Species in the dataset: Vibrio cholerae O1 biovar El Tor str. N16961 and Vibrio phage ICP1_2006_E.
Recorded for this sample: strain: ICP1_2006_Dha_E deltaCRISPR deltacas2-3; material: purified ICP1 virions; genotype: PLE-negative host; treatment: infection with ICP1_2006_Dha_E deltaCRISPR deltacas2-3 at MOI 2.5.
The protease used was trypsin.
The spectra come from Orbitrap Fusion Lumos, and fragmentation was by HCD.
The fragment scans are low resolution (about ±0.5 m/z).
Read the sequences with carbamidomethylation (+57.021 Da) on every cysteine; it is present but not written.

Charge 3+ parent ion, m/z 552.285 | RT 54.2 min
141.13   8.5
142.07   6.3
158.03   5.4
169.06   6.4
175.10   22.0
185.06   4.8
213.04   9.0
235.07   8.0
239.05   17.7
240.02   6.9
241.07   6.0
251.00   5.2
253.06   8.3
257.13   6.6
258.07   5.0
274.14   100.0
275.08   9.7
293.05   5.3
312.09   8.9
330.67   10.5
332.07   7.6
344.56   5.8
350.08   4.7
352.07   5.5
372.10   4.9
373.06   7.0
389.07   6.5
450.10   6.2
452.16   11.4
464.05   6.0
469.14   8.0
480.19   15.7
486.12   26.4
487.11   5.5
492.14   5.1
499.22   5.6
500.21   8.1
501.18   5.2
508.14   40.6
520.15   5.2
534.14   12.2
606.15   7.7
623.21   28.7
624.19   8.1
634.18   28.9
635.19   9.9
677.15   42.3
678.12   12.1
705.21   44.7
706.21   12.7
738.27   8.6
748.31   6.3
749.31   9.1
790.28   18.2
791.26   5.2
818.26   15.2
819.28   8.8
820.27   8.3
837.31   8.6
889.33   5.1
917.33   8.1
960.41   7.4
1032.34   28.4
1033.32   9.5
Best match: TRDFNAIVDHPDVR [confident, 99%]
Modifications: none; Molecular formula: C71H111N23O23; Measured neutral mass: 1653.833 Da
Assignments: y1-NH3 at 158.03 | y1 at 175.10 | y2-NH3 at 257.13 | y2 at 274.14 | y3-NH3 at 372.10 | b3 at 373.06 | y3 at 389.07 | y4-NH3 at 469.14 | y4 at 486.12 | y4 isotope at 487.11 | b9-H2O++ or b9-NH3++ at 508.14 | b4 at 520.15 | y5 at 623.21 | y5 isotope at 624.19 | b5 at 634.18 | b5 isotope at 635.19 | a6 at 677.15 | b6 at 705.21 | b6 isotope at 706.21 | y6 at 738.27 | b7 at 818.26 | b7 isotope at 819.28 | y7 at 837.31 | b8 at 917.33 | b9 at 1032.34 | b9 isotope at 1033.32